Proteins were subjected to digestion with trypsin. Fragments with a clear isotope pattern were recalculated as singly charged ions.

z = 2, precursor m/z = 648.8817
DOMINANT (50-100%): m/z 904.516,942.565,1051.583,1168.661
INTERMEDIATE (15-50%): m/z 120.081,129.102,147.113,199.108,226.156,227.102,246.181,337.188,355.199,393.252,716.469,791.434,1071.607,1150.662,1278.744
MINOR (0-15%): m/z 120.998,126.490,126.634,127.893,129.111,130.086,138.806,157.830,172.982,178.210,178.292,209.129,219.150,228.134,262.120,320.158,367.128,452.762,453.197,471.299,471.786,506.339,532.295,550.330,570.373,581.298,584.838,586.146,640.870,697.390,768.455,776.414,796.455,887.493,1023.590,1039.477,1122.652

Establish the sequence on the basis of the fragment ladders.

Precursor m/z 648.8817 at 2+ works out to 1295.749 Da neutral mass.

From the C-terminus, the y series, with water plus one proton (19.018) as its origin:
y1 147.113: +128.095 = K
y2 246.181: +99.068 = V
y3 393.252: +147.071 = F
y4 506.339: +113.087 = L/I
y6 716.469: +210.130 = a gap consistent with L/I + P
y8 942.565: +226.096 = a gap consistent with E + P
y9 1071.607: +129.042 = E
y10 1168.661: +97.054 = P
Last y ion to whole peptide (MH+): 128.10 = K

With a proton (1.007) as the starting point, the b ladder from the N-terminus reads:
b2 226.156: +225.149 = a gap consistent with K + P
b3 355.199: +129.043 = E
b5 581.298: +226.099 = a gap consistent with E + P
b7 791.434: +210.136 = a gap consistent with L/I + P
b8 904.516: +113.082 = L/I
b9 1051.583: +147.067 = F
b10 1150.662: +99.079 = V
MH+ less water exceeds the last b ion by 128.08, corresponding to K

Partial sequence: KPE<226.099><210.136>LFVK. L is written for L/I.

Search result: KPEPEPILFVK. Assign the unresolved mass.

226.099: PE, 226.095 by calculation
210.136: PI, 210.137 by calculation
Its calculated mass is 1295.749 Da, and the precursor gives 1295.749.

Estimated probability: 0.99
Peak annotations:
* 147.113 = y1
* 246.181 = y2
* 393.252 = y3
* 506.339 = y4
* 716.469 = y6
* 942.565 = y8
* 471.786 = y8^2
* 1071.607 = y9
* 1168.661 = y10
* 584.838 = y10^2
* 226.156 = b2
* 355.199 = b3
* 581.298 = b5
* 791.434 = b7
* 904.516 = b8
* 452.762 = b8^2
* 1051.583 = b9
* 1150.662 = b10
* 129.102 = y1-H2O
* 130.086 = y1-NH3
* 209.129 = b2-NH3
* 337.188 = b3-H2O
* 887.493 = b8-NH3
* 1023.590 = a9
* 1122.652 = a10
* 199.108 = int. PE-CO
* 227.102 = int. PE
* 453.197 = int. PEPE
* 471.299 = int. PILF
* 697.390 = int. PEPILF
* 120.081 = imm F